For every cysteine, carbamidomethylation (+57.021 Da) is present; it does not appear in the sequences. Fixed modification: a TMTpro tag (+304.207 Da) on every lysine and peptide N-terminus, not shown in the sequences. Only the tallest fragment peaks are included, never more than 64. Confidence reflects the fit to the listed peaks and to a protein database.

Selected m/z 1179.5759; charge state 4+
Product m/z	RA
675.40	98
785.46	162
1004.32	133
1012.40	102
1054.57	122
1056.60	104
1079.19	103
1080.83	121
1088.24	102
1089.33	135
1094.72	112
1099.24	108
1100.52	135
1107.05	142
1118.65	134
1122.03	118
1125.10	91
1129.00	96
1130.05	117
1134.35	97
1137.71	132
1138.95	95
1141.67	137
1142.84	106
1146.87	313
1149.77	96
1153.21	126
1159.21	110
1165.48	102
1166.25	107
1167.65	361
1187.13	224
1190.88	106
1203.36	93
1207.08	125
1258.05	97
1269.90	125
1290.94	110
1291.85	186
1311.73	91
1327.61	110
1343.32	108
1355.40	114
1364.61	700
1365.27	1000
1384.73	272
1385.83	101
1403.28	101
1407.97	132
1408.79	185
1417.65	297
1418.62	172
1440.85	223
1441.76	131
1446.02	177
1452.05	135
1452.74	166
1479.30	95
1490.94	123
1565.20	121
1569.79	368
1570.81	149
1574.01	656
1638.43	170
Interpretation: ADDTFEALCIEPFSSPPELPDVMKPQDSGSSANEQAVQ
Estimated probability: 0.90
Runners-up: n/a
PTMs: only the fixed ones; Elemental formula: C191[13C]14H318N46[15N]4O72S2; Calculated mass: 4714.2552 Da; Precursor error: +4.1 ppm; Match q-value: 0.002; Protein match: Elongin-B (ELOB, Q15370); Order not shown by the fragments: A1-A7, P12-F13, P16-E18, P20-K24, P25-Q38
Explained peaks: [(1054.57, "b7+"), (1146.87, "y19++"), (1167.65, "b8+"), (1203.36, "y20++"), (1327.61, "b9+"), (1364.61, "y23++"), (1417.65, "y14+"), (1418.62, "y14+ 13C"), (1440.85, "b10+"), (1441.76, "b10+ 13C"), (1452.05, "y25++"), (1569.79, "b11+"), (1570.81, "b11+ 13C"), (1574.01, "y27++"), (1638.43, "y28++")]

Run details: Sample species: Homo sapiens. Biotin labeling (500 µM, 1 h), streptavidin pulldown, on-bead trypsin digestion, TMT10plex labeling, high-pH reversed-phase fractionation into 8 fractions; nano-LC C18 on Orbitrap Fusion with multinotch SPS-MS3; Proteome Discoverer 2.4. Conditions of this sample: strain: HEK293A; material: cells; extract: streptavidin pulldown of biotinylated proteins; multiplexed conditions: Galphaq(Q209L)-TurboID, Galphaq(wild type)-TurboID, TurboID-CaaX control. Proteins were digested with trypsin. Instrument: Orbitrap Fusion; fragmentation: CID. Fragment masses are of low resolution, good to about 0.5 m/z.